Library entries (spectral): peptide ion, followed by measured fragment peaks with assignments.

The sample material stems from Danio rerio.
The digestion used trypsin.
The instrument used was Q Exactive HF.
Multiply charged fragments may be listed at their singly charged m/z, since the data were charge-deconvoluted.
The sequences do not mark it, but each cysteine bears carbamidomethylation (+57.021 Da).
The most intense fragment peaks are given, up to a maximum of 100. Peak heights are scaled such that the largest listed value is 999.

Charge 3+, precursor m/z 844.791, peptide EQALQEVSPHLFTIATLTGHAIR
175.119 158 y1
185.129 65 int(AL)
199.181 55
201.123 71
204.135 105
212.104 63
215.139 58 int(TI)
226.119 64
228.134 82
235.121 123 int(PH)
240.099 468 b2-H2O
241.081 57 b2-NH3
242.150 106 int(LQ)
244.094 83
249.160 829
251.151 78 int(HL)
258.109 335 b2
260.198 130
277.156 999
311.136 798 b3-H2O
313.114 82
329.146 267 b3
332.197 69
389.239 67
395.198 80
396.224 121
405.214 61
424.219 181 b4-H2O
435.235 71 int(SPHL)
440.220 433
442.230 106 b4
496.300 58 y4
500.271 54
518.288 232
553.321 228 y5
570.284 68 b5
631.362 115
650.325 74
654.371 338 y6
663.348 59
681.321 135 b6-H2O
706.345 60
743.341 83
744.392 120
745.380 60
767.451 157 y7
778.425 203
781.351 57
824.474 268 y15^2
839.378 56
863.451 90
864.435 76
867.989 157 y16^2
868.496 512 y8
892.467 115
893.457 87
903.370 138
916.453 69
917.519 132 y17^2
926.996 64
939.539 536 y9
974.419 100
982.047 232 y18^2
990.485 72
1006.524 310
1007.512 541
1027.550 90
1039.479 73
1052.629 217 y10
1102.445 67
1102.621 126 y20^2
1103.108 134
1117.549 413
1119.540 104 b10
1132.653 84
1134.575 627
1139.110 119
1153.670 451 y11
1247.667 247
1248.658 318
1249.643 145
1260.731 62
1263.621 59
1264.606 169
1272.587 76
1285.649 54
1300.737 784 y12
1410.723 592
1413.821 205 y13
1550.880 336 y14
1647.934 120 y15
1648.915 397
1723.875 155
1734.937 100
1945.060 161 y18-H2O
1964.071 248
2074.118 847 y19-NH3
2091.140 392 y19
2093.123 127
2275.260 464 y21
Confidence in the match: firm, 99%

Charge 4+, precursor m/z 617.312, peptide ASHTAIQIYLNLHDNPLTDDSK
171.113 130
173.129 376
175.119 335
183.113 185
183.149 202
185.165 193
187.144 169
189.088 113
197.129 205
199.181 417
200.139 123
201.124 637
211.144 231
214.154 132
215.139 211
216.098 172
217.081 171
217.135 138
227.102 173
228.136 168
229.119 319
233.165 241
234.147 527 y2
235.108 130
237.135 133
242.150 195
243.134 120
245.076 180
249.161 341
260.197 240
261.158 214
277.158 452
285.134 189
299.670 165
308.172 111
330.178 234
348.192 138
349.172 155 y3
355.188 159 b7^2
357.252 435
391.200 151 int(YLN)
397.188 183 b4
402.114 155
407.241 213
450.210 360 b5-H2O
456.321 117
464.203 130 y4
468.220 361 b5
504.282 166 int(IYLN)
546.273 153
563.298 135 b6-H2O
564.299 151
565.244 656 y5
571.261 116 y10^2
581.301 684 b6
587.307 372
596.281 148
647.618 155
657.277 136
659.347 151
674.343 148
676.325 166
677.328 580
682.331 151
691.341 240 b7-H2O
693.360 148
702.316 123
702.453 128
705.369 114
709.361 999 b7
774.376 998
789.392 902 b14^2
799.452 185
800.441 287
801.432 480
804.431 611 b8-H2O
822.442 228 b8
822.895 226 y14^2
823.405 543
862.482 475
885.306 280
887.456 291
889.420 130 y8
896.409 512
906.467 136
935.487 295
963.526 527
974.549 113
984.374 131
1004.456 297 y9
1005.477 296
1006.503 172
1141.506 445 y10
1234.646 701
1334.614 243
1369.640 399
1481.723 519 y13
1622.755 322
1691.850 192 b15
2342.740 139
Confidence in the match: firm, 99%

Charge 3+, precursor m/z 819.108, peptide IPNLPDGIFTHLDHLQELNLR
169.135 23
171.114 52
175.120 119 y1
183.150 62 a2
185.130 25
187.109 40
197.129 28
199.108 25
201.126 34
211.144 48 b2
212.103 213
213.088 47
215.140 28
219.151 24
227.176 37
228.137 24
229.119 33
240.137 25
267.150 71
276.136 34
288.204 33 y2
295.142 26
297.194 25 a3
325.188 245 b3
326.178 44
342.181 56
345.088 36
352.168 36
359.204 262
410.279 44 a4
425.242 24
438.272 40 b4
441.147 23
454.271 75
472.287 76
491.245 25
515.335 31 y4
553.341 158
559.325 189
576.277 72
632.143 83
644.298 25
650.157 36
660.340 43
663.308 76
688.362 132
691.355 57
700.405 64
731.365 28
745.232 157
745.387 644
762.371 46
763.241 38
776.395 26
781.409 38 y20^3
792.418 40
793.410 41
794.393 24
800.449 24
862.315 92
862.492 42
863.455 131
877.409 33
885.505 80 y7
892.453 459
904.481 41
906.464 24 b16^2
919.497 39
954.001 28
963.516 25
976.543 37
977.533 23
1021.501 24
1022.561 110 y8
1039.521 245
1040.508 231
1057.540 36 y18-NH3^2
1076.652 27
1124.105 28
1137.598 112 y9
1139.567 62
1196.597 43
1198.628 25
1202.478 153
1250.693 30 y10
1291.703 29
1315.564 192
1317.577 36
1387.729 38 y11
1414.634 198
1464.738 37
1635.875 557 y13
1805.972 158 y15
1920.991 46 y16
2000.044 71 y17-H2O
2018.050 999 y17
2131.135 85 y18
2245.165 50 y19
2342.234 60 y20
2455.303 311 prec
Confidence in the match: firm, 99%